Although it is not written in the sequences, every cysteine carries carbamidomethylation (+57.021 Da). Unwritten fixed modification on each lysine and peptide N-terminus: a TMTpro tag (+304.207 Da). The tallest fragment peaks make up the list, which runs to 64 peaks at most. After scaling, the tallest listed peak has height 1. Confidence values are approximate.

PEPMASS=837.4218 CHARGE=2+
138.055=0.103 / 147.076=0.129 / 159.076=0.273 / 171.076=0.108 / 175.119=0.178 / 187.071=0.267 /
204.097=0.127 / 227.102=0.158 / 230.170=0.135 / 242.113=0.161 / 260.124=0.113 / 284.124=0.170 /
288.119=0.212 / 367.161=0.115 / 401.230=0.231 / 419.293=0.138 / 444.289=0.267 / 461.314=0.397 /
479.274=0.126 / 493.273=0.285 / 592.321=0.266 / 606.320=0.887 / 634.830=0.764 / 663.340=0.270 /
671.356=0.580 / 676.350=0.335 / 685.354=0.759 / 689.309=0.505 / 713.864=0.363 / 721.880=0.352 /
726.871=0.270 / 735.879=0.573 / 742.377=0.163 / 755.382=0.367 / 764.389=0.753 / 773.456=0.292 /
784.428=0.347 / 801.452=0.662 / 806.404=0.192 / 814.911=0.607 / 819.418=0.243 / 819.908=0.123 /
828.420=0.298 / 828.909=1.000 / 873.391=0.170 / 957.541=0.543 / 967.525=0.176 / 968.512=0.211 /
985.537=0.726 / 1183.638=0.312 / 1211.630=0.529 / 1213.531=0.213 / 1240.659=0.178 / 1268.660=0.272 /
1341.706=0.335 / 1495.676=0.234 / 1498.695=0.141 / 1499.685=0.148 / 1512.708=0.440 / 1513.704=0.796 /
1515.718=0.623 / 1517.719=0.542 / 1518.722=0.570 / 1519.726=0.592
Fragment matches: y1 (147.076) | y2 (204.097) | y7 (689.309) | y9 (873.391) | y13 (1213.531) | b1 (461.314) | b5 (801.452) | b7 (985.537) | b7++ (493.273) | b9 (1211.630) | b9++ (606.320) | b10 (1268.660) | b10++ (634.830) | b11++ (685.354) | b12++ (735.879) | b13++ (764.389) | y2-NH3 (187.071) | y3-NH3 (288.119) | b5-NH3 (784.428) | b7-H2O (967.525) | b7-NH3 (968.512) | b11-H2O++ (676.350) | b12-H2O++ (726.871) | b13-H2O++ (755.382) | a5 (773.456) | a7 (957.541) | a9 (1183.638) | a10 (1240.659) | prec-H2O++ (828.420) | prec-NH3++ (828.909) | int(GT) (159.076) | int(EP) (227.102) | int(GTT-H2O) (242.113) | int(GTT) (260.124) | int(GEP) (284.124)
Shortlist:
- RPGGEPSPEGTTGQ: 99%
Modified residues: only the fixed ones; Elemental formula: C63[13C]7H113N19[15N]2O26; Error: -3.0 ppm; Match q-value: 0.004; From protein: Fibronectin (FN1, P02751); Residues: 2426-2439; Organism: Homo sapiens; Measured neutral mass: 1672.829 Da; Residues the ladder does not order: P2-E5, P6-S7, P8-E9

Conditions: Organism of origin: Homo sapiens. The proteins underwent trypsin digestion. Measured on Orbitrap Exploris 480 (HCD).